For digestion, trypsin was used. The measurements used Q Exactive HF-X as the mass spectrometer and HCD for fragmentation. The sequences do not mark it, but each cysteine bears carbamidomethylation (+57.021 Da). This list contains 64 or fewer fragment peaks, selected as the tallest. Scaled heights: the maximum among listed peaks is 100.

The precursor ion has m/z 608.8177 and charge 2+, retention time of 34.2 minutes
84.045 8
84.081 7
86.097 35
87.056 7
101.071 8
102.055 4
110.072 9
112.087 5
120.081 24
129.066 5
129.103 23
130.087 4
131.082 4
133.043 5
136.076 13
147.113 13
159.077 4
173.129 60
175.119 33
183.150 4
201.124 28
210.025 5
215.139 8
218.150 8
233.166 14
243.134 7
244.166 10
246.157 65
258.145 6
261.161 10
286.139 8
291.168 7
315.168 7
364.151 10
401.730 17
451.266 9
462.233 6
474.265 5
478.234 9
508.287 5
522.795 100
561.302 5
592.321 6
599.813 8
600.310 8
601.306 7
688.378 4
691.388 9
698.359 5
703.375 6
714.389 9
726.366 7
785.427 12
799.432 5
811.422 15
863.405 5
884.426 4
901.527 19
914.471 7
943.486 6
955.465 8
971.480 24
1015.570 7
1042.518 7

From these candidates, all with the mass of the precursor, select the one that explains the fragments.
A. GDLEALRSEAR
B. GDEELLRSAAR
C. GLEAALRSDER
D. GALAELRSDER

The peptide is GDLEALRSEAR (A). b and y ions with a match: 8 for A, 5 for B, 2 for C and 3 for D.

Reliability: 99%
Fragment ions: y1 175.119, y2 246.157, y4 462.233, y7(2+) 401.730, y9(2+) 522.795, b3 286.139, b9 971.480, b10 1042.518, y5-17 601.306, y6-17 714.389, y7-17 785.427, y8-17 914.471, a3 258.145, a9 943.486, prec-18(2+) 599.813, prec-17(2+) 600.310, internal-LE-28 215.139, internal-LE 243.134, immonium E-18 84.045, immonium L/I 86.097, immonium E 102.055, immonium R-17 112.087